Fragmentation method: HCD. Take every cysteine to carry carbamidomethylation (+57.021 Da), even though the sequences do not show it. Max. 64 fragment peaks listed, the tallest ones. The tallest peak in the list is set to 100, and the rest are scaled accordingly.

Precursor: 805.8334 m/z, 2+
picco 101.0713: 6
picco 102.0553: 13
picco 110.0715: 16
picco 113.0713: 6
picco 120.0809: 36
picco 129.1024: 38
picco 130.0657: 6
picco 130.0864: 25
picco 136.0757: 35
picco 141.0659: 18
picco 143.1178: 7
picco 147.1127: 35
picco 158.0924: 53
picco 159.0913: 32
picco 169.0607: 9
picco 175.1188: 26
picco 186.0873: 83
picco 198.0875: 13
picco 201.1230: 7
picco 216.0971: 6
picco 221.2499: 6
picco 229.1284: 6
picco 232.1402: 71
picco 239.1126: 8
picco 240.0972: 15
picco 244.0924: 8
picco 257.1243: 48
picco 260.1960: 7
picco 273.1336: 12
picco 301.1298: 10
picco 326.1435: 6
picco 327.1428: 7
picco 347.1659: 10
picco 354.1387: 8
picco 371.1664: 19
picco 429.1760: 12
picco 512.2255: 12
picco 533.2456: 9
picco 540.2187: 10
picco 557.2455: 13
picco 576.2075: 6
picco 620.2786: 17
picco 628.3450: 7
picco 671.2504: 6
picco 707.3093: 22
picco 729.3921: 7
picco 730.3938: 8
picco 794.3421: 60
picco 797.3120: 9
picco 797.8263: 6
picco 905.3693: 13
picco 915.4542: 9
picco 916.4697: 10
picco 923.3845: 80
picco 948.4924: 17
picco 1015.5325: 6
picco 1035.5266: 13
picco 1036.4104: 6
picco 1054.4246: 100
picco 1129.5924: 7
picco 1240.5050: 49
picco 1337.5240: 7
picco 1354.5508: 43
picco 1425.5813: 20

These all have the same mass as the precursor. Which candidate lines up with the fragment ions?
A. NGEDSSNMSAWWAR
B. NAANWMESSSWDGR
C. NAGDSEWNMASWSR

B, NAANWMESSSWDGR. b and y ions that find a matching peak: 1 for A, 16 for B and 3 for C.

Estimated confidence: firm, 99%
Annotation: 175.1188 = y_1, 232.1402 = y_2, 347.1659 = y_3, 533.2456 = y_4, 620.2786 = y_5, 707.3093 = y_6, 794.3421 = y_7, 923.3845 = y_8, 1054.4246 = y_9, 1240.5050 = y_10, 1354.5508 = y_11, 1425.5813 = y_12, 186.0873 = b_2, 257.1243 = b_3, 371.1664 = b_4, 557.2455 = b_5, 905.3693 = y_8-H2O, 1036.4104 = y_9-H2O, 1337.5240 = y_11-NH3, 169.0607 = b_2-NH3, 239.1126 = b_3-H2O, 240.0972 = b_3-NH3, 354.1387 = b_4-NH3, 540.2187 = b_5-NH3, 158.0924 = a_2, 229.1284 = a_3, 273.1336 = NW-CO internal, 301.1298 = NW internal, 102.0553 = imm. E, 159.0913 = imm. W